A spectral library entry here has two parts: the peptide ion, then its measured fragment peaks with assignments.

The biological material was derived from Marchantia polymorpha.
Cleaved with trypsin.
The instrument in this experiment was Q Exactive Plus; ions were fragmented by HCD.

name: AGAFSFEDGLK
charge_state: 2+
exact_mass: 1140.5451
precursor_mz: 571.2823
moz: [1028.5334,942.4557,899.5346,898.5493,856.3950,795.3859,786.4536,785.4575,708.3555,656.3918,561.8368,561.2853,543.3174,432.2471,343.2348,319.1770,317.2180,242.1494,235.1062,214.1540,207.1118,201.1225,200.1024,197.1286,191.1176,185.1644,183.1488,175.1187,171.1125,159.0904,155.0813,147.1126,143.1177,136.0756,130.0862,129.1022,129.0657,120.0808,102.0552,101.0710]
intensity: [16,29,15,11,10,82,44,23,28,10,11,9,12,11,16,12,19,16,11,20,13,12,34,13,19,14,10,16,16,11,25,31,11,22,14,29,47,100,15,22]
label: [null,"y8",null,null,null,"y7",null,null,"y6",null,null,"y5",null,"y4",null,null,"y3",null,"internal-FS",null,"internal-FS-CO",null,"b3",null,null,null,null,null,"internal-GL",null,null,"y1","internal-GL-CO",null,"y1-NH3","y1-H2O","b2","F immonium","E immonium","a2"]
Probability: 0.99

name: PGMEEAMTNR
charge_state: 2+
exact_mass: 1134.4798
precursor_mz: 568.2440
moz: [1038.4323,981.4100,919.5222,889.4186,871.4622,850.3696,809.3499,790.3498,774.4166,738.3156,721.3282,677.2656,646.3505,606.2283,592.2845,521.2490,517.3076,511.2727,488.2224,436.2344,427.7222,415.1620,390.2090,346.1782,286.1192,262.1502,247.1103,237.1227,226.1176,216.0971,214.1174,183.1121,175.1184,166.0860,155.0811,147.1126,129.1022,127.0862,104.0530,102.0550]
intensity: [100,40,14,32,44,69,19,22,15,18,58,16,28,20,53,27,13,23,29,64,12,22,17,14,24,24,36,53,15,17,23,13,45,32,99,13,16,21,24,12]
label: ["y9","y8",null,null,null,"y7",null,null,null,null,"y6",null,null,null,"y5","y4",null,null,null,null,null,"b4","y3",null,"b3",null,null,null,null,"internal-TN",null,null,"y1",null,"b2",null,null,"a2","M immonium","E immonium"]
Probability: 0.90

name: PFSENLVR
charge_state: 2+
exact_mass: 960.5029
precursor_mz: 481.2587
moz: [864.4548,847.4296,846.4438,791.4012,717.3867,714.4469,700.3670,699.3732,690.3336,630.3555,612.3442,501.3115,487.3242,484.2835,472.2515,459.8688,444.2093,443.1882,432.7338,387.2698,332.1614,331.1239,274.1872,257.1604,245.1278,235.1070,217.1329,217.1018,213.1602,207.1120,185.1646,175.1328,175.1186,173.1278,147.1128,143.1179,136.0755,130.0863,129.1019,120.0807]
intensity: [68,3,5,1,100,2,2,3,1,10,1,11,2,1,8,1,2,1,1,2,4,2,3,2,20,2,66,1,2,1,2,1,15,2,3,4,2,2,3,13]
label: ["y7","y7-NH3","y7-H2O",null,"y6",null,"y6-NH3","y6-H2O",null,"y5","y5-H2O","y4",null,"y4-NH3","prec-H2O 2+",null,"internal-SENL","b4-H2O","y7 2+","y3","b3","internal-SEN","y2","y2-NH3","b2","internal-FS","a2",null,"internal-LV","internal-FS-CO","internal-LV-CO",null,"y1",null,null,null,null,null,null,"F immonium"]
Probability: 0.99

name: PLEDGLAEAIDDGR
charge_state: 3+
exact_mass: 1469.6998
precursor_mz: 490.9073
moz: [896.4378,846.3958,825.3960,775.3543,757.3468,700.3970,696.3544,668.3597,646.3135,634.3286,625.3174,597.3229,585.3691,575.2766,537.2750,512.2335,494.2231,472.2864,466.2377,462.1926,455.2115,397.1695,385.2539,347.1660,340.1855,317.6680,288.1416,282.1446,232.1397,231.0599,211.1435,201.0863,185.1275,183.1487,175.1184,173.0915,158.0921,157.1332,120.0807,102.0551]
intensity: [6,7,19,24,11,12,22,11,63,21,31,28,7,63,7,24,8,27,6,100,25,15,9,48,28,13,9,7,84,6,14,29,7,15,12,13,7,19,23,45]
label: ["b9","y8","b8","y7","y7-H2O",null,"b7","a7","y6",null,"b6","a6",null,"y5",null,"b5","b5-H2O",null,null,"y4","b4",null,null,"y3","b3",null,"y5 2+",null,"y2","internal-DD","b2","internal-AE","internal-LA","a2","y1","internal-AE-CO","y1-NH3","internal-LA-CO",null,"E immonium"]
Probability: 0.99